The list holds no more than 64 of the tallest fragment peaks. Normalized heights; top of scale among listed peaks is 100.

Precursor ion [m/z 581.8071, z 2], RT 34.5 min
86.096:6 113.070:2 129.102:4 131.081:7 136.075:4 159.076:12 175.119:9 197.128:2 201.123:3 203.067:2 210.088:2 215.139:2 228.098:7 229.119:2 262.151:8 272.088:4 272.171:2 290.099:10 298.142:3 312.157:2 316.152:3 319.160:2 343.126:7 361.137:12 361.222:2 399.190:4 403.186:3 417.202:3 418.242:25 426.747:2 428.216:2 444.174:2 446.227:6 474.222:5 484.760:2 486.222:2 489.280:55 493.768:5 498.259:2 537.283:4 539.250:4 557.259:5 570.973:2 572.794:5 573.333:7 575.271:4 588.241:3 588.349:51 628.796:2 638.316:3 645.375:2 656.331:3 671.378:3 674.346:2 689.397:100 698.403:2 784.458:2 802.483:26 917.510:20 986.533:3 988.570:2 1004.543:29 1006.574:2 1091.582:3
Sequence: ASSDLTVAGVSR (high, 99%)
PTMs: none
Calculated mass: 1161.5990 Da
Mass error: +0.6 ppm
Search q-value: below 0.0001
Protein: Uncharacterized protein (TGME49_260520, S8F4B9)
Location: 177-188
Organism: Toxoplasma gondii
Precursor neutral mass: 1161.600 Da
Stretches of unproven order: none
Matched peaks:
* 175.119 = y_1+
* 262.151 = y_2+
* 361.222 = y_3+
* 418.242 = y_4+
* 489.280 = y_5+
* 588.349 = y_6+
* 689.397 = y_7+
* 802.483 = y_8+
* 917.510 = y_9+
* 1004.543 = y_10+
* 1091.582 = y_11+
* 159.076 = b_2+
* 361.137 = b_4+
* 474.222 = b_5+
* 575.271 = b_6+
* 674.346 = b_7+
* 986.533 = y_10-H2O+
* 493.768 = y_10-H2O++
* 537.283 = y_11-H2O++
* 228.098 = b_3-H2O+
* 343.126 = b_4-H2O+
* 557.259 = b_6-H2O+
* 656.331 = b_7-H2O+
* 131.081 = a_2+
* 446.227 = a_5+
* 197.128 = internal-LT-H2O
* 201.123 = internal-TV
* 203.067 = internal-SD
* 215.139 = internal-LT
* 229.119 = internal-DL
* 272.088 = internal-SSD-H2O
* 290.099 = internal-SSD
* 298.142 = internal-SDL-H2O
* 316.152 = internal-SDL
* 403.186 = internal-SSDL
* 417.202 = internal-SDLT
* 86.096 = immonium L/I

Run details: The origin of the sample is Toxoplasma gondii ME49. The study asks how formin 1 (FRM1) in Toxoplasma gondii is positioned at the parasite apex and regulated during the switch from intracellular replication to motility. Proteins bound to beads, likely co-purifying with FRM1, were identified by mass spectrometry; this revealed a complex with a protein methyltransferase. Peptides were generated by digestion with trypsin. These spectra were measured on Orbitrap Eclipse.